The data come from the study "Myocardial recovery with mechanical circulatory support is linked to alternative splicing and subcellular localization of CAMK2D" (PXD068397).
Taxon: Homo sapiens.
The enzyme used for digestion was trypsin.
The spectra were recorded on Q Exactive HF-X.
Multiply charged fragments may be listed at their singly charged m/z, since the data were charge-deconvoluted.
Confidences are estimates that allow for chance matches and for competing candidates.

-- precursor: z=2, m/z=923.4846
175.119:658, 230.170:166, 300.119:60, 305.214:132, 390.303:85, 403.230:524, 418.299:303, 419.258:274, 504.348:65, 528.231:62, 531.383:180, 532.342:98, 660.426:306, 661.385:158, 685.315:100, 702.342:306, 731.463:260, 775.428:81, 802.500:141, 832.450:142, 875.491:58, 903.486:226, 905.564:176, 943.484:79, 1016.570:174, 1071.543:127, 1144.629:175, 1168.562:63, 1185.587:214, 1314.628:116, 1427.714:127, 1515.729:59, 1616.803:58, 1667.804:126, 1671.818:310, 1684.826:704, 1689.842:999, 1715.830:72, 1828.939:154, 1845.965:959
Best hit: [TMTpro]-NLENGALQPSDLDR [99%]
Modified residues: a TMTpro tag on the N-terminus
Calculated mass: 1844.9553 Da
Matched intensity: 55%
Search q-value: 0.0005
Neutral mass: 1844.955 Da
Order not shown by the fragments: P9-D11, L12-D13
Fragment matches:
mz,ion
175.119,y1
403.230,y3
702.342,y6
943.484,y8
1071.543,y10
1185.587,y11
1314.628,y12
1427.714,y13
419.258,b1
532.342,b2
661.385,b3
775.428,b4
832.450,b5
903.486,b6
1016.570,b7
1144.629,b8
685.315,y6-NH3
1168.562,y11-NH3
504.348,a2
875.491,a6
1845.965,parent
300.119,int(PSD)
528.231,int(PSDLD)
305.214,intact tag